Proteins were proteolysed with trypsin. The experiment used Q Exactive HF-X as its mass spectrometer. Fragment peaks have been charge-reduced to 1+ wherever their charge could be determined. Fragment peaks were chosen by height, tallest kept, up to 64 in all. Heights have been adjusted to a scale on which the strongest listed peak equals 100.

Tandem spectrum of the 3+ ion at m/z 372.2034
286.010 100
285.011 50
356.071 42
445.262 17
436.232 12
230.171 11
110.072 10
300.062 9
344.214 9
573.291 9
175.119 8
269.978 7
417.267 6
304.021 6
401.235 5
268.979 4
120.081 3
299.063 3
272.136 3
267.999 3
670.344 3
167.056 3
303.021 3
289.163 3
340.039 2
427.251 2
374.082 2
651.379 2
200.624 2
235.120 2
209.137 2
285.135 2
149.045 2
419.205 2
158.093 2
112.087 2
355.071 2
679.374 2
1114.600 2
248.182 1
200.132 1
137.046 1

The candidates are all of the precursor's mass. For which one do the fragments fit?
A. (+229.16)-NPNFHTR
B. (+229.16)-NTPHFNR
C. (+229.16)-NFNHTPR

B, (+229.16)-NTPHFNR.

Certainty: very strong
Peak labels:
175.119,y1
289.163,y2
436.232,y3
573.291,y4
670.344,y5
344.214,b1
445.262,b2
679.374,b4
158.093,y1-17
272.136,y2-17
419.205,y3-17
427.251,b2-18
417.267,a2
651.379,a4
1114.600,p
110.072,imm. H
112.087,imm. R-17
120.081,imm. F
230.171,whole tag